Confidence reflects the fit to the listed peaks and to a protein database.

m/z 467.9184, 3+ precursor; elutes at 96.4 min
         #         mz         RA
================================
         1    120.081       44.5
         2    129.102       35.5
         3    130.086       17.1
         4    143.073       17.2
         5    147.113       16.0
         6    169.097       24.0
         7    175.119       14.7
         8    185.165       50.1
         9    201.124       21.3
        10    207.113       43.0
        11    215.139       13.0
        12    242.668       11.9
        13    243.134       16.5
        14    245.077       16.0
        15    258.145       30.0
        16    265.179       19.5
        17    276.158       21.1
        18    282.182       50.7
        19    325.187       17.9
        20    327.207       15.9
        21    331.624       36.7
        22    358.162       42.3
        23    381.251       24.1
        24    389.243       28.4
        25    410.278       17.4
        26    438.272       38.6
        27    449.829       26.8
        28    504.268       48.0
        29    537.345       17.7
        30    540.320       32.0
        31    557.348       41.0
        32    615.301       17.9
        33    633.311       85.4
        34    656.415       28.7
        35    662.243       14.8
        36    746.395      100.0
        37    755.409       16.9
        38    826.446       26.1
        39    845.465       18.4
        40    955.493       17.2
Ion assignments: y1 (147.113) | y6 (755.409) | y7 (826.446) | y8 (955.493) | y1-H2O (129.102) | y1-NH3 (130.086) | b3-H2O (282.182) | a2 (185.165) | imm(F) (120.081)
Suggested sequence: IVSFEAFDAFKK
Confidence: 0.90
Modified residues: none
Calculated mass: 1400.7340 Da
Precursor mass error: -0.5 ppm
Share of listed intensity explained: 23%
Cleavages seen: 4 of 11
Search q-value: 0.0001
From protein: Mycolic acid methyltransferase MmaA1 (mmaA1, P9WPB1)
Observed mass: 1400.733 Da
Order taken from the database: I1-F4, F7-K11
Likely interfering peptide: FKPALVLEDIEK/3 at m/z 467.94, with y2 (276.158) | y3 (389.243) | y4 (504.268) | b5 (557.348) | y5 (633.311) | b6 (656.415) | y6 (746.395) | y7 (845.465)

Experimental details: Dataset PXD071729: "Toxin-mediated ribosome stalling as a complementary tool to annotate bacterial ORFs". The sample was obtained from Mycobacterium tuberculosis H37Rv. Proteins were digested with trypsin. Measurements were performed with Orbitrap Eclipse as the instrument.